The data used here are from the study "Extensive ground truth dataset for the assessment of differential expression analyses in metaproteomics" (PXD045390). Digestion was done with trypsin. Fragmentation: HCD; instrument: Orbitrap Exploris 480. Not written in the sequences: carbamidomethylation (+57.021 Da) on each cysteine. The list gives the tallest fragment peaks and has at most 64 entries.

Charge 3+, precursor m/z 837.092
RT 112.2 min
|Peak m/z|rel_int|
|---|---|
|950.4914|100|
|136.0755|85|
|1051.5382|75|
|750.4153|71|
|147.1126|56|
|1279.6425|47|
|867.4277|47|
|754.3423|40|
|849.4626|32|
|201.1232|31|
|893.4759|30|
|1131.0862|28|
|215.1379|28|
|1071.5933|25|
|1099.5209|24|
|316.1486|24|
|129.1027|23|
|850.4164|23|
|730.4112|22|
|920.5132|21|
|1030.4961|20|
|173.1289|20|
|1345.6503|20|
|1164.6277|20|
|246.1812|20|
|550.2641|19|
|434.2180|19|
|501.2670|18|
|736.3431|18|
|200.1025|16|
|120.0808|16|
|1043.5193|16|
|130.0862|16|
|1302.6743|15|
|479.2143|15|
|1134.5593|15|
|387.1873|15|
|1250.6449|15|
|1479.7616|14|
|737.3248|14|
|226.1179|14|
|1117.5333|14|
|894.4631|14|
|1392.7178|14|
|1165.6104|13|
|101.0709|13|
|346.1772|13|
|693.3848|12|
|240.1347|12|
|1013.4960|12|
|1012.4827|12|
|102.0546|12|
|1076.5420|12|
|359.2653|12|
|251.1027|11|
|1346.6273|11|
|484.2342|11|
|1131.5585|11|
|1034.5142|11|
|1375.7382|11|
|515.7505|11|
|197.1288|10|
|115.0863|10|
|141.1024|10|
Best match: QAAGSGGPQLYSIDLTGYNEQLVK
Conf.: 0.50
Also possible: QAAGSGGPQLYSIDLTGYNEQIVK 0.50
Observed mass: 2508.254 Da
Assigned peaks, assuming the first: 950.49 y8; 136.08 imm(Y); 1051.54 y9; 147.11 y1; 1279.64 y11; 867.43 b10; 754.34 b9; 201.12 internal SI; 893.48 y7; 215.14 internal LT; 1099.52 b12-H2O; 316.15 internal SID; 129.10 y1-H2O; 850.42 b10-NH3; 730.41 y6; 1030.50 b11; 173.13 internal SI-CO; 1345.65 b14; 1164.63 y10; 246.18 y2; 736.34 b9-H2O; 200.10 b2; 130.09 y1-NH3; 479.21 internal YSID; 387.19 internal DLTG; 1479.76 y13; 737.32 b9-NH3; 226.12 internal PQ; 1117.53 b12; 1392.72 y12; 101.07 a1; 1012.48 b11-H2O; 102.05 imm(E); 359.27 y3; 251.10 internal YS; 1034.51 y9-NH3; 197.13 internal LT-H2O